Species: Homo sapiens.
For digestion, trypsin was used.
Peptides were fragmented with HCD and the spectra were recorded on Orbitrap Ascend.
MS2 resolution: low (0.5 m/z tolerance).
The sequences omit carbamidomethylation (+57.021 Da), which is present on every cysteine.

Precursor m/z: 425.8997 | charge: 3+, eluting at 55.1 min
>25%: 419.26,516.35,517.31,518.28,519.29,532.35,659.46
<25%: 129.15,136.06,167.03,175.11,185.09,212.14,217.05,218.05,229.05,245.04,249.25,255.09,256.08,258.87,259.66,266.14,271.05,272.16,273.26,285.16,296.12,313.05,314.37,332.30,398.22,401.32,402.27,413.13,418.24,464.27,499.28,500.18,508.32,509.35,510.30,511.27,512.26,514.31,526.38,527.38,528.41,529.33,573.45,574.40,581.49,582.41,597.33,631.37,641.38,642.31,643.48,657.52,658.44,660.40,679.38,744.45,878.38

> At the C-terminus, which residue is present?
It is arginine (R).

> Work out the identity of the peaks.
185.09 is y1, 332.30 is y2, 419.26 is y3, 532.35 is y4, 679.38 is y5, 878.38 is y7, 398.22 is b3, 526.38 is b4, 597.33 is b5, 744.45 is b6, 514.31 is y4-H2O, 499.28 is y8-H2O^2

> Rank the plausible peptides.
- LFHQAFISFR[+10.0083]	confident

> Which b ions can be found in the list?
b3, b4, b5 and b6.

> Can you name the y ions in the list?
y1, y2, y3, y4, y5 and y7.